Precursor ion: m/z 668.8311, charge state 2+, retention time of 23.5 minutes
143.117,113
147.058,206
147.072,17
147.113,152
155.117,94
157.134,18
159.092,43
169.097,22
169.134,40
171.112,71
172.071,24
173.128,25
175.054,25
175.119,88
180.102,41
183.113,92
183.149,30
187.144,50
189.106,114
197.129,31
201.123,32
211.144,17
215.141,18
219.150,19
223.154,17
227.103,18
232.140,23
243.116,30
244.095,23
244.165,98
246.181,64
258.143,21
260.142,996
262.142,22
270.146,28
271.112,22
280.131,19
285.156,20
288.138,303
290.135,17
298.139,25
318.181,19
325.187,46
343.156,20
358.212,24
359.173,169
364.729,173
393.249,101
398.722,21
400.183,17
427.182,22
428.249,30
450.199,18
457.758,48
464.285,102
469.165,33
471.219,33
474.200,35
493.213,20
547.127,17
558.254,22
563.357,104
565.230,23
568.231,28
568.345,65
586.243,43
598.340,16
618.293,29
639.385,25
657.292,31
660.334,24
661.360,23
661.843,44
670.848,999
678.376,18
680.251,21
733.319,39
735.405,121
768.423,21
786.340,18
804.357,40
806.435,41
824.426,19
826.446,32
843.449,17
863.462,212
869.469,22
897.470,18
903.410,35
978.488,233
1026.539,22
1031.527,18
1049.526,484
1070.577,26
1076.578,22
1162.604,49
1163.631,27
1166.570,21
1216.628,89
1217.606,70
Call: C(pam)LADGAGDVAFVK (99%)
Molecular formula: C58H93N15O19S; Monoisotopic mass: 1335.6493 Da; Precursor error: -1.2 ppm
Ion assignments: internal VA-28 = 143.117, a1 = 147.058, y1 = 147.113, internal VA = 171.112, y2 = 246.181, a2 = 260.142, b2 = 288.138, internal VAF = 318.181, b3 = 359.173, y3 = 393.249, y4 = 464.285, b4 = 474.200, y5 = 563.357, y6-17 = 661.360, y6 = 678.376, y7 = 735.405, y8 = 806.435, y9 = 863.462, y10 = 978.488, y11-18 = 1031.527, y11 = 1049.526, y12 = 1162.604

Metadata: Protease for the digest: trypsin. Instrument: Orbitrap Exploris 240 (fragmentation by HCD).